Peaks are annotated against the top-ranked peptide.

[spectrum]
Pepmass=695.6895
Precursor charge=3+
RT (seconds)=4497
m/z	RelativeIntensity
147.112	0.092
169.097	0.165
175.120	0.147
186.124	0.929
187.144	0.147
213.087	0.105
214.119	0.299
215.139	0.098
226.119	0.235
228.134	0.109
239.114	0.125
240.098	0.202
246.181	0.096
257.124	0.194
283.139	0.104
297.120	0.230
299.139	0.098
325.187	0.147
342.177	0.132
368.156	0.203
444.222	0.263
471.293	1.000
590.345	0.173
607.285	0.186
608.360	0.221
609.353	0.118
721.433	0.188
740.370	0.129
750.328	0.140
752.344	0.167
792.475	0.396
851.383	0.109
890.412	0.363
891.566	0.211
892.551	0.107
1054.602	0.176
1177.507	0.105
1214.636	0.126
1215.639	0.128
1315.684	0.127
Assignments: 147.112 = y1 | 246.181 = y2 | 471.293 = y4 | 721.433 = y6 | 792.475 = y7 | 1054.602 = y9 | 1214.636 = y10 | 1315.684 = y11 | 214.119 = b2 | 342.177 = b3 | 186.124 = a2 | 226.119 = int(PQ) | 228.134 = int(VQ) | 257.124 = int(QQ) | 325.187 = int(PQV) | 1215.639 = y10+i
Proposed peptides:
1. NVQQGAATTC(+57.02)YVALHPQVK - very high, 99%
Modified residues: carbamidomethylation on C10
Formula: C90H145N27O28S
Monoisotopic mass: 2084.0473 Da
Precursor mass error: -0.3 ppm
Share of listed intensity explained: 53%

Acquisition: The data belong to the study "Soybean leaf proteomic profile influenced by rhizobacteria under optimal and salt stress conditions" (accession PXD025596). Sample: Glycine max. The digesting enzyme was trypsin. Note that the instrument was Q Exactive HF.